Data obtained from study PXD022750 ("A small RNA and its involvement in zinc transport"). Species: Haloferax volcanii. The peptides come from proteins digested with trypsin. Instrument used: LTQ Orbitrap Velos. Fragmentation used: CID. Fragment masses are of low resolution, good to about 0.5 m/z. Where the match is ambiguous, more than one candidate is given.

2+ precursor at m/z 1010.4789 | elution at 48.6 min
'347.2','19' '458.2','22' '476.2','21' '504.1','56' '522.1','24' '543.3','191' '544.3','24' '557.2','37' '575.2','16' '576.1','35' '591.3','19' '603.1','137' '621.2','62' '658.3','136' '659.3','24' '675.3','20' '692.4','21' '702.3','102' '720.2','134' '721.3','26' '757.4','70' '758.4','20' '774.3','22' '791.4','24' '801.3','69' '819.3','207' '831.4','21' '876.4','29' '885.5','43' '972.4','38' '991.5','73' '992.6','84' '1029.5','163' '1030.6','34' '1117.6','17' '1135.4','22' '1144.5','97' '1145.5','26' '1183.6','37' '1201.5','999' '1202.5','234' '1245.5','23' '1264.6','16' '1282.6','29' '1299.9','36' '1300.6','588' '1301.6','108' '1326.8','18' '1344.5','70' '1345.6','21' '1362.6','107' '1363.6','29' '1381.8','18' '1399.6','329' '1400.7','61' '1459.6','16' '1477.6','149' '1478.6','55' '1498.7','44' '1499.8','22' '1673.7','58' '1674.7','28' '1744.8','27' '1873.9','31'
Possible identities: {"EGGDYVVVGN[Deamidated]GSQVDPVAEK": "99%"}
Formula: C86H134N22O34
Intensity explained: 92%
Bonds covered: 14 of 19
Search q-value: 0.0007
Protein: IMP cyclohydrolase (purO, A0A8T5CWI1)
Protein positions: 58-77
Measured neutral mass: 2018.943 Da
Residues whose order the peaks leave open: E1-D4, P16-V17, E19-K20
Labelled peaks: 347.2 y3, 543.3 y5, 658.3 y6, 757.4 y7, 885.5 y8, 972.4 y9, 1029.5 y10, 1144.5 y11, 1201.5 y12, 1300.6 y13, 1399.6 y14, 1498.7 y15, 831.4 y16++, 522.1 b5, 621.2 b6, 720.2 b7, 819.3 b8, 876.4 b9, 991.5 b10, 1135.4 b12, 1362.6 b14, 1477.6 b15, 1673.7 b17, 1744.8 b18, 1183.6 y12-H2O, 1282.6 y13-H2O, 504.1 b5-H2O, 603.1 b6-H2O, 702.3 b7-H2O, 801.3 b8-H2O, 1245.5 b13-H2O, 1344.5 b14-H2O, 1459.6 b15-H2O, 692.4 a7, 791.4 a8, 544.3 y5 isotope, 659.3 y6 isotope, 721.3 b7 isotope, 758.4 y7 isotope, 1030.6 y10 isotope, 1145.5 y11 isotope, 1202.5 y12 isotope, 1301.6 y13 isotope, 1363.6 b14 isotope, 1400.7 y14 isotope, 1478.6 b15 isotope, 1499.8 y15 isotope, 1674.7 b17 isotope